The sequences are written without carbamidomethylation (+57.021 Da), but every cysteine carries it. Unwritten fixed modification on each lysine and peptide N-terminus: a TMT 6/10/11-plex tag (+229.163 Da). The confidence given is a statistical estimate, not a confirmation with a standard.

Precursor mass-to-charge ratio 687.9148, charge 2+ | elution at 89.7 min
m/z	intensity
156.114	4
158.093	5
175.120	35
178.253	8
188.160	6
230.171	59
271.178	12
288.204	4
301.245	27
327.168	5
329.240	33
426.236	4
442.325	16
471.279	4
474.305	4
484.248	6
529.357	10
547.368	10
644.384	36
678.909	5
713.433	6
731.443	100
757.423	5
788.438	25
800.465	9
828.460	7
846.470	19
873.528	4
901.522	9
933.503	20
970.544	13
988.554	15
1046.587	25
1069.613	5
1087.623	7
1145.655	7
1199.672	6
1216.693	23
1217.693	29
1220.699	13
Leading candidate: VLSN[Deamidated]SGISVIR
Probability: 0.99
Not ruled out: -
PTMs: deamidation on N4 | Elemental formula: C57[13C]4H108N15[15N]O19 | Theoretical neutral mass: 1373.8081 Da | Intensity explained: 78% | Backbone bonds with an ion: 9 of 10 | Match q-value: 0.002
Peak assignments: 175.120: y1 | 288.204: y2 | 474.305: y4 | 731.443: y7 | 846.470: y8 | 933.503: y9 | 1046.587: y10 | 329.240: b1 | 442.325: b2 | 529.357: b3 | 644.384: b4 | 788.438: b6 | 901.522: b7 | 988.554: b8 | 1087.623: b9 | 158.093: y1-NH3 | 271.178: y2-NH3 | 713.433: y7-H2O | 828.460: y8-H2O | 970.544: b8-H2O | 1069.613: b9-H2O | 301.245: a1 | 873.528: a7 | 678.909: precursor-H2O 2+ | 230.171: whole tag

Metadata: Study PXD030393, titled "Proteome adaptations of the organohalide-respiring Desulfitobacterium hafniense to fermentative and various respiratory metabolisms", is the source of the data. Organism(s): Desulfitobacterium hafniense DCB-2. Conditions of this sample: strain: DCB-2; material: cells; extract: OFF-Gel peptide fraction; fraction: 05. The proteins underwent trypsin digestion. How were the spectra acquired? On Orbitrap Fusion Lumos, using HCD.